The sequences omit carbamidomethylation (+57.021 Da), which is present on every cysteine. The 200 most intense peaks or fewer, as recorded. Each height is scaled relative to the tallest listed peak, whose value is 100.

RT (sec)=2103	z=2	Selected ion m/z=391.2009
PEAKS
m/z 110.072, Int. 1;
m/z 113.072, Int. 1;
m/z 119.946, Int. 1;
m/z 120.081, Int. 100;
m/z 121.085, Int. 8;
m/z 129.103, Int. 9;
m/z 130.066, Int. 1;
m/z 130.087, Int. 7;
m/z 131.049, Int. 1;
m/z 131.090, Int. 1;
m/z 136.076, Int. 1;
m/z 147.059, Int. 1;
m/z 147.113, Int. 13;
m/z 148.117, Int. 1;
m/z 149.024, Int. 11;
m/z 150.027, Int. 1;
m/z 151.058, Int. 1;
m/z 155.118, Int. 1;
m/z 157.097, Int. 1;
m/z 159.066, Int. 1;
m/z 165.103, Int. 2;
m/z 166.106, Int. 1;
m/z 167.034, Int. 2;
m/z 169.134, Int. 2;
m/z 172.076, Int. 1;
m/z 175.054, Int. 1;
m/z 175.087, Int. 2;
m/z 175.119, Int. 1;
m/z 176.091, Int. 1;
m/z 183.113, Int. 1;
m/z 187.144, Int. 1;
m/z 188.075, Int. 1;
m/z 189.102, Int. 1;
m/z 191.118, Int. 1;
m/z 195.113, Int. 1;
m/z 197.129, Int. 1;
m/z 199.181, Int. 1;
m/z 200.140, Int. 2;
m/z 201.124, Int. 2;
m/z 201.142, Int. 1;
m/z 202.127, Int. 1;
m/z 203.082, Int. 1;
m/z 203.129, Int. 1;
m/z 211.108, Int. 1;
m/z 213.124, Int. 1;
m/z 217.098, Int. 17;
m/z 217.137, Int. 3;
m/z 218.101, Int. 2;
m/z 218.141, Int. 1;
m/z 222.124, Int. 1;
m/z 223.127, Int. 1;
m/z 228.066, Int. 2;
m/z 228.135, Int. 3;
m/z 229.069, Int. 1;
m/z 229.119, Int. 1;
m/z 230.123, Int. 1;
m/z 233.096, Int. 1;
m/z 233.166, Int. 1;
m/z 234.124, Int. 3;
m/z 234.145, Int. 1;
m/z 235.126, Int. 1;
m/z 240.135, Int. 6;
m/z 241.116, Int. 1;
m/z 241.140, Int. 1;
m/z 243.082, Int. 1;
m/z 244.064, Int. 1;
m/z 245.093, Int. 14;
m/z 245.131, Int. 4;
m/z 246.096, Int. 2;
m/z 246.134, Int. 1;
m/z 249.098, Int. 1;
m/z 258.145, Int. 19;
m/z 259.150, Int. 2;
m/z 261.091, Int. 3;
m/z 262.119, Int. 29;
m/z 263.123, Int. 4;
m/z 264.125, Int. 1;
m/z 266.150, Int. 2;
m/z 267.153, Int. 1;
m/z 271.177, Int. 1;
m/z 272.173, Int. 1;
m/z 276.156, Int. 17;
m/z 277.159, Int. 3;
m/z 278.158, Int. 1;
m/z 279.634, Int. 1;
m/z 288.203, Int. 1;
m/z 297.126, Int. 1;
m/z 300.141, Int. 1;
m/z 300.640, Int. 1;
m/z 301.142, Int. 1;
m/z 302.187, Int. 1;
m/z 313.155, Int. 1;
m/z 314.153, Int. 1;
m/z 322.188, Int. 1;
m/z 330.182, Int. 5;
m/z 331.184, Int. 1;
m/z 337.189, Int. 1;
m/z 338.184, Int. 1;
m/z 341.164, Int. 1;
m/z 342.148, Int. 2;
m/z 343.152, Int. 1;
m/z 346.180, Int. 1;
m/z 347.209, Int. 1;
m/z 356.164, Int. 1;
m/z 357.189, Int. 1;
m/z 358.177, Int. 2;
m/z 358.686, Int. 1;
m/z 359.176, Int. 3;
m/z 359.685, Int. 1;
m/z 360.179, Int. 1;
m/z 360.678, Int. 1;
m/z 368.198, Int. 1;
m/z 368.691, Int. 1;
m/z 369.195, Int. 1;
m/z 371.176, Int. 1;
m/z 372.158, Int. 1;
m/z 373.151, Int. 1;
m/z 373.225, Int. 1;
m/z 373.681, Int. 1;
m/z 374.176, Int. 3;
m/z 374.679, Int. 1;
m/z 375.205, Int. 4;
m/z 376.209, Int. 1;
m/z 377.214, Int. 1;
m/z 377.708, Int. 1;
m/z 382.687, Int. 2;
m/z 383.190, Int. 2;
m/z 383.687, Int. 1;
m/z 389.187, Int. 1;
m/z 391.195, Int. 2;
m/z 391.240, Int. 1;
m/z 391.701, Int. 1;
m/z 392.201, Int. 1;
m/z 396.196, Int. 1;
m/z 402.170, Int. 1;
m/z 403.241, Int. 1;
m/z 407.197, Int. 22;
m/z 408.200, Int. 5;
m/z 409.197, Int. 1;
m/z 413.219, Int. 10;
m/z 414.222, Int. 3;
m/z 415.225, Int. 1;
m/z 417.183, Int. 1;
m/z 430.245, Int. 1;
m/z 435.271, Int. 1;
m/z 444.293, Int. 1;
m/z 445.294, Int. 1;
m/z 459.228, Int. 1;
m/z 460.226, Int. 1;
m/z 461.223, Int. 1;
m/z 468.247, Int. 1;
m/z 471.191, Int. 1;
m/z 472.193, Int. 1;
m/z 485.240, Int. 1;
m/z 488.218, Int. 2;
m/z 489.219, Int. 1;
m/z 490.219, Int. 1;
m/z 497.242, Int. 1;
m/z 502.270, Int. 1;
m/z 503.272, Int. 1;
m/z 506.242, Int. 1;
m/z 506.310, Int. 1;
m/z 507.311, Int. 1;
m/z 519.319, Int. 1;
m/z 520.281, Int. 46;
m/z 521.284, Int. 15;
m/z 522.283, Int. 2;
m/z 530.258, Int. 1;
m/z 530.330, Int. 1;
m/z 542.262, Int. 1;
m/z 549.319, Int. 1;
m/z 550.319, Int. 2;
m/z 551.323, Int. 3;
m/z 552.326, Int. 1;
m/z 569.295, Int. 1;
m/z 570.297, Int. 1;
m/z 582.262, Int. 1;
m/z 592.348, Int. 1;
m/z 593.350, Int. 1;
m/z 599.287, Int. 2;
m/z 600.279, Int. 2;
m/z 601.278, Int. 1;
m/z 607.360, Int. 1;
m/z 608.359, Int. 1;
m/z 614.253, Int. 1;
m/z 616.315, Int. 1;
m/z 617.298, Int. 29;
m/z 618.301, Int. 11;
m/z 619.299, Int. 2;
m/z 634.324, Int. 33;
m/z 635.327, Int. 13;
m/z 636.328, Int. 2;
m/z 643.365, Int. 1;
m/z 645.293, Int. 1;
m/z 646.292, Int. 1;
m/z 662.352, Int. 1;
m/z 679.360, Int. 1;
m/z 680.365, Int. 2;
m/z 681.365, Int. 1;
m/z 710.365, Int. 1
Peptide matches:
1. FNLMEK (high, 99%)
Modified residues: none; Formula: C35H56N8O10S; Monoisotopic mass: 780.3840 Da; Explained intensity: 77%; Cleavages seen: 5 of 5; Measured neutral mass: 780.387 Da; Order not fixed by the main ion series: none
Peaks accounted for:
F immonium 120.081
F immonium 13C 121.085
y_1-H2O 129.103
y_1-NH3 130.087
y_1-NH3 13C 131.090
y_1 147.113
y_1 13C 148.117
internal NL-CO 200.140
internal NL-CO 13C 201.142
internal LM-CO 217.137
internal LM-CO 13C 218.141
internal NL 228.135
internal ME-CO 233.096
a_2 234.124
a_2 13C 235.126
internal ME-H2O 243.082
b_2-NH3 245.093
internal LM 245.131
b_2-NH3 13C 246.096
internal LM 13C 246.134
y_2-H2O 258.145
y_2-H2O 13C 259.150
internal ME 261.091
b_2 262.119
b_2 13C 263.123
b_2 13C2 264.125
y_2 276.156
y_2 13C 277.159
a_3 347.209
internal LME-H2O 356.164
b_3-H2O 357.189
b_3-NH3 358.177
internal NLM 359.176
internal NLM 13C 360.179
internal LME 374.176
b_3 375.205
b_3 13C 376.209
b_3 13C2 377.214
prec-NH3++ 382.687
prec-NH3++ 13C 383.190
prec-NH3++ 13C2 383.687
y_3-H2O 389.187
y_3 407.197
y_3 13C 408.200
internal NLME 488.218
internal NLME 13C 489.219
internal NLME 13C2 490.219
y_4-H2O 502.270
y_4-H2O 13C 503.272
b_4 506.242
y_4 520.281
y_4 13C 521.284
y_4 13C2 522.283
y_5-H2O 616.315
y_5-NH3 617.298
y_5-NH3 13C 618.301
y_5-NH3 13C2 619.299
y_5 634.324
y_5 13C 635.327
y_5 13C2 636.328

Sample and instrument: The biological material was derived from Homo sapiens. Acquired with HCD fragmentation.